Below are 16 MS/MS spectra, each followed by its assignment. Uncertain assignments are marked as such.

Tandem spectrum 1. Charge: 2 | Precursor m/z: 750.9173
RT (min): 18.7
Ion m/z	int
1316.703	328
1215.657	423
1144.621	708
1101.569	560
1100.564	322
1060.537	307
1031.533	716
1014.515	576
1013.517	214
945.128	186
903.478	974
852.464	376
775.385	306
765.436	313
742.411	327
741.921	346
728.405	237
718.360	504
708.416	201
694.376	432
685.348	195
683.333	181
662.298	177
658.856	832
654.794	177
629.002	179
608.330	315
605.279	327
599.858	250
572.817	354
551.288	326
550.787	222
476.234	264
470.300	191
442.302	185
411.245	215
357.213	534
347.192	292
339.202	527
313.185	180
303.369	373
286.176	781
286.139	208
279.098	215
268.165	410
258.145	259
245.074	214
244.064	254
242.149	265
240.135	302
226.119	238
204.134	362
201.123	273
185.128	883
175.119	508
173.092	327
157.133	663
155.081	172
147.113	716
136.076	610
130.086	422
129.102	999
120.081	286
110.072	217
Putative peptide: LATALQK[Carbamidomethyl]LEEAEK, probability 0.55; alternatively LATALQKLE[Carbamidomethyl]EAEK, probability 0.15
Same sequence; the site is what is uncertain.
Peak identities (top candidate): 129.102 y1-H2O, 903.478 y7, 185.128 b2, 658.856 y11++, 286.176 b3, 1031.533 y8, 147.113 y1, 1144.621 y9, 157.133 a2, 1014.515 y8-NH3, 357.213 b4, 339.202 b4-H2O, 718.360 y6, 694.376 y12++, 1215.657 y10, 130.086 y1-NH3, 268.165 b3-H2O, 572.817 y9++, 1316.703 y11, 742.411 prec-NH3++, 173.092 AT internal, 605.279 y5, 608.330 y10++, 347.192 y3, 242.149 LQ internal, 476.234 y4, 258.145 y2-H2O, 1013.517 y8-H2O, 470.300 b5, 442.302 a5, 313.185 ALQ internal, 155.081 AT-H2O internal

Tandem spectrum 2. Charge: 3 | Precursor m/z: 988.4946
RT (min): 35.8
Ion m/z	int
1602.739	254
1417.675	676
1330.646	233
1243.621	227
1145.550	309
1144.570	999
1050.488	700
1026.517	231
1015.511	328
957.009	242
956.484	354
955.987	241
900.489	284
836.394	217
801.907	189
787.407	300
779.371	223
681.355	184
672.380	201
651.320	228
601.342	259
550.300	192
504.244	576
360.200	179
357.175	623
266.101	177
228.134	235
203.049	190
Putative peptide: [Carbamidomethyl]-VAEFFQGVDVIVNASSVEDIDAGAIGQR, probability 0.75
Peak identities: 1144.570 y11, 1050.488 b9, 1417.675 y14, 357.175 b3, 504.244 b4, 1015.511 y10, 787.407 y8, 900.489 y9, 601.342 y6, 228.134 b2, 1330.646 y13, 651.320 b5, 1243.621 y12, 779.371 b6, 836.394 b7, 672.380 y7, 360.200 y3

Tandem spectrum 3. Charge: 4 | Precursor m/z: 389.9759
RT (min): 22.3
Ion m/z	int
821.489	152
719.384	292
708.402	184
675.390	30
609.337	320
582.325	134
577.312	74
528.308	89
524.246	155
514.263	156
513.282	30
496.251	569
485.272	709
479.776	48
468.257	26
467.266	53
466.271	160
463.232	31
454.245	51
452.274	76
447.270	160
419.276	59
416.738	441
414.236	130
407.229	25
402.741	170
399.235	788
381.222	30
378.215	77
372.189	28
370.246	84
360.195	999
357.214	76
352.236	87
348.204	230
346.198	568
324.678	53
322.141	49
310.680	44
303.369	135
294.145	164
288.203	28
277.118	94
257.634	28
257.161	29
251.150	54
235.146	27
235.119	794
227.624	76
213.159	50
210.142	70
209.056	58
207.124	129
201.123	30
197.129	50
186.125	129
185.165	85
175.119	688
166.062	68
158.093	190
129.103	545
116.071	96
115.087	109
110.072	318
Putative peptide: AGKLDPHLVLD[Dehydrated]QLR, probability 0.85
Modifications: dehydration on D11; Monoisotopic mass: 1555.8835 Da
Peak identities: 360.195 b7++, 235.119 PH internal, 399.235 y3-NH3, 485.272 b5, 175.119 y1, 496.251 y4-NH3, 416.738 b8++, 609.337 y5-NH3, 110.072 immonium H, 719.384 b7, 348.204 PHL internal, 158.093 y1-NH3, 708.402 y6-NH3, 447.270 PHLV internal, 466.271 b9++, 821.489 y7-NH3, 582.325 b6, 414.236 GKLD internal, 186.125 GK internal, 207.124 PH-CO internal, 528.308 y9-NH3++, 352.236 b4-H2O, 185.165 LV-CO internal, 370.246 b4, 357.214 KLD internal, 251.150 HL internal, 467.266 b5-H2O, 213.159 LV internal, 479.776 y8-NH3++, 463.232 LDPH internal, 513.282 y4, 257.161 b3, 288.203 y2

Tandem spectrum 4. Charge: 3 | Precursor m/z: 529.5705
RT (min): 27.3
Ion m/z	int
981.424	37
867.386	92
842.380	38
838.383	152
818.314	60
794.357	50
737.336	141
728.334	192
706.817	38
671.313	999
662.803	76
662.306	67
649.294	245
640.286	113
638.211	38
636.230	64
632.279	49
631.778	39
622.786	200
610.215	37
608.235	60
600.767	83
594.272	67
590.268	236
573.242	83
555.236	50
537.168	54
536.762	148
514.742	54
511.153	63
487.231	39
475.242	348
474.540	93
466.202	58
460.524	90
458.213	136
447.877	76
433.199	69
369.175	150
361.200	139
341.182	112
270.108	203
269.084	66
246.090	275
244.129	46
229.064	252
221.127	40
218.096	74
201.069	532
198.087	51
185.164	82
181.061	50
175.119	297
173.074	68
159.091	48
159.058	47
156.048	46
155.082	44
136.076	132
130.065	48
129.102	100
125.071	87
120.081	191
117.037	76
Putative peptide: MNPGDVITFDNWR, carrying a sodium ion in place of a proton (+21.982 Da) at an undetermined site, probability 0.90
Source protein: Gamma-butyrobetaine dioxygenase (BBOX1, O75936)
Peak identities: 671.313 y11++, 475.242 y3, 175.119 y1, 246.090 b2, 229.064 b2-NH3, 590.268 y4, 622.786 y10++, 728.334 y12++, 120.081 immonium F, 838.383 y6, 369.175 y5++, 737.336 y5, 361.200 y2, 458.213 y3-NH3, 573.242 y4-NH3, 662.803 y11-NH3++, 447.877 y11+++, 218.096 a2, 662.306 y11-H2O++, 594.272 y9++, 537.168 b5, 159.091 immonium W, 155.082 PG internal

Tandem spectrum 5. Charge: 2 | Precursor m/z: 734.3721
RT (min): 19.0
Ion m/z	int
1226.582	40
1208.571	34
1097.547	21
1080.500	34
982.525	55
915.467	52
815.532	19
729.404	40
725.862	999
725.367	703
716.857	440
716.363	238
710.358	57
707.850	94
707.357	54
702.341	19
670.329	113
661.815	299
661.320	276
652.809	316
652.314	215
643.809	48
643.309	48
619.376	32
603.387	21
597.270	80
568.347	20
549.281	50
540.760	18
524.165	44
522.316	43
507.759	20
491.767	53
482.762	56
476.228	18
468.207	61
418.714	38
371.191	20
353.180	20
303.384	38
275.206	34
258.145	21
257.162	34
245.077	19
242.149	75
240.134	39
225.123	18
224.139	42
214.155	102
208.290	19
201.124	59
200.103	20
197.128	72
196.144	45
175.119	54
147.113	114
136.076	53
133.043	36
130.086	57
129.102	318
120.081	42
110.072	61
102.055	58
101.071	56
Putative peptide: QLEDELVSLQKK, carrying a calcium ion in place of two protons (+37.947 Da) at an undetermined site, probability 0.90
Source protein: Tropomyosin alpha-1 chain (TPM1, P09493)
Peak identities: 725.862 prec-NH3++, 725.367 prec-H2O++, 129.102 y1-H2O, 652.809 b11-NH3++, 661.320 b11++, 652.314 b11-H2O++, 147.113 y1, 214.155 a2, 242.149 b2, 468.207 b4-H2O, 201.124 SL internal, 102.055 immonium E, 130.086 y1-NH3, 101.071 a1, 482.762 y8-H2O++, 982.525 y8, 491.767 y8++, 549.281 y9++, 224.139 b2-H2O, 1226.582 y10, 275.206 y2, 257.162 QK internal, 1208.571 y10-H2O, 1097.547 y9, 603.387 y5, 353.180 b3-H2O, 371.191 b3, 245.077 ED internal, 815.532 y7, 540.760 y9-NH3++, 225.123 b2-NH3

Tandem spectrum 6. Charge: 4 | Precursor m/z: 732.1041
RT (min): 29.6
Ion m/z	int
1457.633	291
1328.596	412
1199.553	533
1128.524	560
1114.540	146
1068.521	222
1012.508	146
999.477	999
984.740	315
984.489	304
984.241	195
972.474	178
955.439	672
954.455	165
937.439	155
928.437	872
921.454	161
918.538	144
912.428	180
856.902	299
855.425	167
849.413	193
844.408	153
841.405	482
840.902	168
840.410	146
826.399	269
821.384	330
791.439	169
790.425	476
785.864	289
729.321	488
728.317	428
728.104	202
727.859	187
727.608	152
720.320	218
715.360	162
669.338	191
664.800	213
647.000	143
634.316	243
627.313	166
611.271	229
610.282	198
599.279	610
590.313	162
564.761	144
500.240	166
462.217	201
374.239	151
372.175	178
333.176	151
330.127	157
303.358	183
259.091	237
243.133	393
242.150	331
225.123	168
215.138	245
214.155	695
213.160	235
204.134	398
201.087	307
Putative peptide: QVE[Methyl]QEKSELQAALEEAEASLEHEEGK, probability 0.30; alternatively QVEQE[Methyl]KSELQAALEEAEASLEHEEGK, probability 0.30
Same sequence; the site is what is uncertain.
Peak identities (top candidate): 999.477 y9, 928.437 y8, 214.155 LQ-CO internal, 955.439 b8-NH3, 599.279 y5, 1128.524 y10, 1199.553 y11, 729.321 y13++, 841.405 y7, 728.317 y6, 1328.596 y12, 204.134 y2, 243.133 VE[Methyl] internal, 242.150 LQ internal, 821.384 y15++, 201.087 EA internal, 856.902 y16++, 1457.633 y13, 785.864 y14++, 826.399 b7-NH3, 215.138 VE[Methyl]-CO internal, 634.316 b11-NH3++, 259.091 EE internal, 611.271 b5-NH3, 1068.521 b9-NH3, 720.320 y13-H2O++, 664.800 y12++, 728.104 prec-H2O++++ iso2, 462.217 y4, 610.282 b5-H2O, 669.338 b12-H2O++, 727.859 prec-H2O++++ iso1, 372.175 LEE internal, 225.123 VE[Methyl]-H2O internal, 500.240 y9++, 954.455 b8-H2O, 330.127 EEA internal, 727.608 prec-H2O++++, 333.176 y3, 564.761 y10++

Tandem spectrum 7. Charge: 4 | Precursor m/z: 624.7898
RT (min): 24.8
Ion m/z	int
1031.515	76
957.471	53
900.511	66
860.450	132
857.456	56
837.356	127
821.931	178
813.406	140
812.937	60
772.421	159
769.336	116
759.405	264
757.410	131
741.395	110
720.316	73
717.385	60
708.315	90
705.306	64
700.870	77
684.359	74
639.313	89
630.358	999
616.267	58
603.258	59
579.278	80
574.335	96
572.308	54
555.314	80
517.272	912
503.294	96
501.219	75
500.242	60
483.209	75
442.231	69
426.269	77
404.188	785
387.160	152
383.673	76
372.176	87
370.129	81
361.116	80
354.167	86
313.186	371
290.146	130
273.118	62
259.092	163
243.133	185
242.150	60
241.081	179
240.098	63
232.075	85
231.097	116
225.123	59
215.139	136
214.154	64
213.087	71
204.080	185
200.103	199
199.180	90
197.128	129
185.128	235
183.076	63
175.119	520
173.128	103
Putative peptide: IAQLEEELEEEQGNTELINDR with an aluminium ion in place of three protons (+23.958 Da) (unlocalised), probability 0.90
Source protein: Myosin-9 (MYH9, P35579)
Peak identities: 630.358 y5, 517.272 y4, 404.188 y3, 175.119 y1, 313.186 b3, 759.405 y6, 185.128 b2, 200.103 AQ internal, 243.133 LE internal, 241.081 EE-H2O internal, 259.092 EE internal, 387.160 y3-NH3, 215.139 LE-CO internal, 860.450 y7, 290.146 y2, 837.356 b7, 231.097 TE internal, 741.395 y6-H2O, 708.315 b6, 372.176 ELE internal, 354.167 ELE-H2O internal, 555.314 b5, 426.269 b4, 1031.515 y9, 501.219 ELEE internal, 213.087 TE-H2O internal, 442.231 AQLE internal, 214.154 QL-CO internal, 273.118 y2-NH3, 500.242 y4-NH3, 242.150 QL internal, 225.123 LE-H2O internal, 957.471 y8-NH3

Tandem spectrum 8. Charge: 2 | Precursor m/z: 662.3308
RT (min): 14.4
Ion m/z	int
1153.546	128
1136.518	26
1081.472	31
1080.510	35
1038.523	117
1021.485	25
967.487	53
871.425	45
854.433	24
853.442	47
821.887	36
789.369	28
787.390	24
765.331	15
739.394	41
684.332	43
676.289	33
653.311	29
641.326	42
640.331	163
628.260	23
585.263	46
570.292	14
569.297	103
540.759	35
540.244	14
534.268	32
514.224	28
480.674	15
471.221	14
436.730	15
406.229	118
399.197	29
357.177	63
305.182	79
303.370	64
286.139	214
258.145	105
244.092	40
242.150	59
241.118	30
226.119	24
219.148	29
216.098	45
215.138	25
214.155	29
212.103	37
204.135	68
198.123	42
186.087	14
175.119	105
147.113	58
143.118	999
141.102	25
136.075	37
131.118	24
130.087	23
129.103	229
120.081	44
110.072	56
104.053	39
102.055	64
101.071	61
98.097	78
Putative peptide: [Carbamidomethyl]-IDANNVAYTTGK, probability 0.85
Modifications: carbamidomethylation on the N-terminus; Monoisotopic mass: 1322.6466 Da; Source protein: Gamma-butyrobetaine dioxygenase (BBOX1, O75936)
Peak identities: 143.118 a1, 129.103 y1-H2O, 286.139 b2, 640.331 y6, 1153.546 y11, 406.229 y4, 1038.523 y10, 258.145 a2, 569.297 y5, 305.182 y3, 204.135 y2, 357.177 b3, 147.113 y1, 967.487 y9, 853.442 y8, 585.263 b5, 684.332 b6, 739.394 y7, 136.075 immonium Y, 399.197 ANNV internal, 1136.518 y11-NH3, 1021.485 y10-NH3, 130.087 y1-NH3, 471.221 b4, 186.087 AN internal

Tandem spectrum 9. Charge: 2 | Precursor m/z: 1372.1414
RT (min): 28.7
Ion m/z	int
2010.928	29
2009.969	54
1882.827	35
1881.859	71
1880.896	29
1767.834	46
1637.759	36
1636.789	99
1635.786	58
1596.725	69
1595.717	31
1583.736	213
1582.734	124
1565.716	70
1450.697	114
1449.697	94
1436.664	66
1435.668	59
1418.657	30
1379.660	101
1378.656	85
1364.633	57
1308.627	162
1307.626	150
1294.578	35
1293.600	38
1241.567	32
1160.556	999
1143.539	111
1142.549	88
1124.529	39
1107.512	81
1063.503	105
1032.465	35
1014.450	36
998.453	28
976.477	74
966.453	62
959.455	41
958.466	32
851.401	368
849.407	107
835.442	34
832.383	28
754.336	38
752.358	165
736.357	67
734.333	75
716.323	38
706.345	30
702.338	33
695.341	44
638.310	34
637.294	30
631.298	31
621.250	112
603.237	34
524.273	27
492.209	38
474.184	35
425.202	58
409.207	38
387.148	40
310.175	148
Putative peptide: FSQEEIKNMWAAFPPDVGGNVDYK as its M+1 isotope, probability 0.55
Peak identities: 1160.556 y11, 1583.736 b13 iso1, 752.358 y7, 1308.627 y12 iso1, 1307.626 y12, 310.175 y2, 1582.734 b13, 1450.697 y14 iso1, 621.250 b5, 1143.539 y11-NH3, 1063.503 y10, 1379.660 y13 iso1, 1636.789 y15 iso1, 1449.697 y14, 1142.549 y11-H2O, 1378.656 y13, 1107.512 b9, 734.333 b6, 976.477 b8, 1565.716 b13-NH3, 1436.664 b12 iso1, 966.453 y9, 1435.668 b12, 425.202 y3, 1635.786 y15, 1364.633 b11, 695.341 y6, 959.455 b8-NH3, 387.148 QEE internal, 492.209 b4, 1293.600 b10, 409.207 PPDV internal, 716.323 b6-H2O, 474.184 SQEE internal, 638.310 y5, 603.237 b5-H2O, 958.466 b8-H2O, 706.345 a6, 1418.657 b12-NH3, 524.273 y4

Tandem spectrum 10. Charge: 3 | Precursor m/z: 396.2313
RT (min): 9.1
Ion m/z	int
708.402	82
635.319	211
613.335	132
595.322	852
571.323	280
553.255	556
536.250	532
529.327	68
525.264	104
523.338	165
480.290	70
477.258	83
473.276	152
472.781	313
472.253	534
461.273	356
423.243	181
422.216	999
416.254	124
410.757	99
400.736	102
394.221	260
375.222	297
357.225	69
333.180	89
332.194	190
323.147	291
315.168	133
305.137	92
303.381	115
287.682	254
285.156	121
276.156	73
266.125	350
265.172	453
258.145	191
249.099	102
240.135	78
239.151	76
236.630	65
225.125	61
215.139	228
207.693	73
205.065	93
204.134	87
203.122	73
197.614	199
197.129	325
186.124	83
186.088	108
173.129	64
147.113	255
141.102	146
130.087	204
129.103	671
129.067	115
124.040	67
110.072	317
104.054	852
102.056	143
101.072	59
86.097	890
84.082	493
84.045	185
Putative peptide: EIVRDIK[Carbamidomethyl]EK, probability 0.60; alternatively EIVRDIKE[Carbamidomethyl]K, probability 0.10
Same sequence; the site is what is uncertain.
Peak identities (top candidate): 86.097 immonium L/I, 595.322 b5-H2O, 129.103 y1-H2O, 84.082 immonium K-NH3, 461.273 y3, 472.781 y7++, 147.113 y1, 287.682 y4++, 215.139 a2, 130.087 y1-NH3, 258.145 y2-H2O, 84.045 immonium E-H2O, 423.243 y6++, 102.056 a1, 613.335 b5, 708.402 b6-H2O, 276.156 y2, 480.290 b4-H2O, 529.327 y8++, 225.125 b2-H2O

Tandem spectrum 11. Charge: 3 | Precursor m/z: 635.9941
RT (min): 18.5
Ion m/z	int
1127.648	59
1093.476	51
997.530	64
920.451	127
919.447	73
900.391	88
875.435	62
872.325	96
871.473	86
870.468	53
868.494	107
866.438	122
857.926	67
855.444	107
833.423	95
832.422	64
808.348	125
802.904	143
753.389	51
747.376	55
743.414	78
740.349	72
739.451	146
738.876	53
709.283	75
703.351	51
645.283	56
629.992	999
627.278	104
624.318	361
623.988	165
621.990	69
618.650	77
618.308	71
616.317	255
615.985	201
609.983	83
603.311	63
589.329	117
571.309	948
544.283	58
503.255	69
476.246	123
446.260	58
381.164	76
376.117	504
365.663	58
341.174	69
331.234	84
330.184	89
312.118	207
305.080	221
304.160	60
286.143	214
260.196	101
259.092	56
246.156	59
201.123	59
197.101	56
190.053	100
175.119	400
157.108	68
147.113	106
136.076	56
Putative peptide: RIQLVEEELDRAQER with a sodium ion in place of a proton (+21.982 Da); the site is not settled, probability 0.90
Peak identities: 629.992 prec-H2O+++, 175.119 y1, 624.318 b10++, 739.451 b6, 866.438 b14++, 868.494 b7, 330.184 y5++, 503.255 y4, 157.108 y1-H2O, 857.926 b14-NH3++, 997.530 b8, 875.435 y14++, 304.160 y2

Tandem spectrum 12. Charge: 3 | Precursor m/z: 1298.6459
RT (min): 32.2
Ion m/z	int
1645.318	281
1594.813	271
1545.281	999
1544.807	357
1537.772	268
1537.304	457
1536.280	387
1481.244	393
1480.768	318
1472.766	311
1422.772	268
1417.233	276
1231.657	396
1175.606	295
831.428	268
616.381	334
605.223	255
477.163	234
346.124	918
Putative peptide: SEEMQTVQQEQLLQETQALQQSFLSEKDSLLQR as its M+1 isotope, probability 0.55; alternatively SEEMQTVQQEQ[Deamidated]LLQETQALQQSFLSEKDSLLQR, probability 0.05; alternatively SEEMQTVQQEQLLQETQALQQ[Deamidated]SFLSEKDSLLQR, probability 0.05; alternatively SEEMQTVQQEQLLQ[Deamidated]ETQALQQSFLSEKDSLLQR, probability 0.05
Peak identities (top candidate): 346.124 b3, 1231.657 y21++, 1536.280 y26-NH3++, 1544.807 y26++, 616.381 y5, 1480.768 y25++, 831.428 y14-NH3++, 1422.772 y12, 605.223 b5, 477.163 b4

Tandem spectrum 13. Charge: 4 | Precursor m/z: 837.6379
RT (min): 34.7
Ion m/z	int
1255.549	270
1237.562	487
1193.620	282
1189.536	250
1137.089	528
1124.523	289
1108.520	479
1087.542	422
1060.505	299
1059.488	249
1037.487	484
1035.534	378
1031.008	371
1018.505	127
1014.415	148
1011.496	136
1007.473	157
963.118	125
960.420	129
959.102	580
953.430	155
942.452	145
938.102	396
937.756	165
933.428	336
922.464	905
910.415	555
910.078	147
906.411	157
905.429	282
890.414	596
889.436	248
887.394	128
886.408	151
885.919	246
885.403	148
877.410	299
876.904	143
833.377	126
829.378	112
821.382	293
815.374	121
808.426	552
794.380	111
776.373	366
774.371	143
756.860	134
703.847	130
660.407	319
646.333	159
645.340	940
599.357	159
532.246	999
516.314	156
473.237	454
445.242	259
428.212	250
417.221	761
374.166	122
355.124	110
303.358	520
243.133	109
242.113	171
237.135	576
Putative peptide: no confident match

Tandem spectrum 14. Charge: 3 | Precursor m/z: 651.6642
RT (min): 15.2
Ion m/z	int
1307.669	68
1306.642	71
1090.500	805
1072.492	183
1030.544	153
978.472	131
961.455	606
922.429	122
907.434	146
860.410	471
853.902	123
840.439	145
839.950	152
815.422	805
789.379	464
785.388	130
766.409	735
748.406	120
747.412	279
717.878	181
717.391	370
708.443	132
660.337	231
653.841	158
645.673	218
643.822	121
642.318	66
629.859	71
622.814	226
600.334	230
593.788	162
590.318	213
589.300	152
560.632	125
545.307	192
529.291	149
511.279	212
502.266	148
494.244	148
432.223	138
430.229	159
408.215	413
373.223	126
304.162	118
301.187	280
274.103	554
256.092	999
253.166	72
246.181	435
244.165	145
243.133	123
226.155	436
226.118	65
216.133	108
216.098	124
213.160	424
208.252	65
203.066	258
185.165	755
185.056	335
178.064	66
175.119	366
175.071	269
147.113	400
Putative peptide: DSAFPKFESKPQSQEVK as its M+1 isotope, probability 0.99
Modifications: none; Monoisotopic mass: 1950.9687 Da; Source protein: Myosin light chain kinase, smooth muscle (MYLK, Q15746)
Peak identities: 256.092 b3-H2O, 815.422 y7, 766.409 y13++, 274.103 b3, 789.379 b14++, 226.155 PK internal, 246.181 y2, 408.215 y7++, 147.113 y1, 717.391 PKFESK internal, 185.056 b2-H2O, 175.071 a2, 203.066 b2, 590.318 y5, 717.878 y12++, 653.841 y11++, 1030.544 y9, 589.300 PKFES internal, 839.950 y14++, 502.266 PKFE internal, 373.223 FPK internal, 216.098 QS internal, 853.902 b15++, 922.429 b8, 216.133 SK internal, 1306.642 y11, 226.118 PQ internal

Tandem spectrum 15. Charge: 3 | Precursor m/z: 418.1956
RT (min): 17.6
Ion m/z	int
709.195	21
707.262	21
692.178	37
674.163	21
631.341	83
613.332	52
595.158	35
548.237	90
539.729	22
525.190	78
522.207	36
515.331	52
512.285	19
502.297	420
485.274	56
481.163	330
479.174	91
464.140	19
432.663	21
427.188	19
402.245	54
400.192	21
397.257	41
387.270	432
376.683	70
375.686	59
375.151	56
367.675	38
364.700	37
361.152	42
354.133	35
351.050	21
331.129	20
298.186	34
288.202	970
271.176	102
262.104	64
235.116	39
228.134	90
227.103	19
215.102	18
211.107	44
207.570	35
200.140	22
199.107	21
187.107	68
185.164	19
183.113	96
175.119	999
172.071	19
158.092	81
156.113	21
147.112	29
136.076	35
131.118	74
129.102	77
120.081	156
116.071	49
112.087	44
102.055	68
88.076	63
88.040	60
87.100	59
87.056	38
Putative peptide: LNGTDPEDVIR, carrying an aluminium ion in place of three protons (+23.958 Da) at an undetermined site, probability 0.90
Peak identities: 175.119 y1, 288.202 y2, 387.270 y3, 502.297 y4, 271.176 y2-NH3, 228.134 b2, 631.341 y5, 158.092 y1-NH3, 525.190 b5, 102.055 immonium E, 187.107 DV-CO internal, 88.040 immonium D, 485.274 y4-NH3, 613.332 y5-H2O, 211.107 b2-NH3, 112.087 immonium R-NH3, 87.056 immonium N, 364.700 y6++, 200.140 a2, 199.107 PE-CO internal, 172.071 NG internal, 227.103 PE internal, 215.102 DV internal

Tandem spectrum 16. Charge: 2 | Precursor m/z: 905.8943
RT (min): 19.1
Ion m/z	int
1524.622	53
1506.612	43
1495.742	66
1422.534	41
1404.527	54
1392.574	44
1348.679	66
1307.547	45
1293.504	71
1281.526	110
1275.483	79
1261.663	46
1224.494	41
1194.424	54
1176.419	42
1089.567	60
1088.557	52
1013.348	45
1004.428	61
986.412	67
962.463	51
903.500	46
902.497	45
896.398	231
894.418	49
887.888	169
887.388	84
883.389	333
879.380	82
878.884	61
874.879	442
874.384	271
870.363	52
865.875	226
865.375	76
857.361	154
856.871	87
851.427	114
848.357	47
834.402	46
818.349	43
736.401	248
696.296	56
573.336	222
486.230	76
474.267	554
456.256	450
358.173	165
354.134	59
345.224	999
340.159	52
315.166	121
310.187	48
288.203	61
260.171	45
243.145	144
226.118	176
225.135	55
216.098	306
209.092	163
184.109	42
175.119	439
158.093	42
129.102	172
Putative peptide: NKDQGTYEDYVEGLR plus an aluminium ion in place of three protons (+23.958 Da), site not determined, probability 0.90
Source protein: Myosin light polypeptide 6 (MYL6, P60660)
Peak identities: 345.224 y3, 474.267 y4, 456.256 y4-H2O, 175.119 y1, 736.401 y6, 573.336 y5, 226.118 b2-NH3, 358.173 b3, 243.145 b2, 851.427 y7, 486.230 b4, 986.412 y8-H2O, 1004.428 y8, 288.203 y2, 225.135 b2-H2O, 340.159 b3-H2O, 834.402 y7-NH3, 1307.547 y11-H2O, 158.093 y1-NH3

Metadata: The specimen is from Homo sapiens. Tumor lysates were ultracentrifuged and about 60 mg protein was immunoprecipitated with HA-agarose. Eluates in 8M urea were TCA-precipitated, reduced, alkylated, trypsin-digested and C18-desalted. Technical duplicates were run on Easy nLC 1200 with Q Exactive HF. Sample conditions: material: cell-derived xenograft tumor; extract: HA-agarose immunoprecipitate, tryptic digest. Enzymatic digestion was performed using trypsin. Instrument used: Q Exactive HF. Fragmentation used: HCD.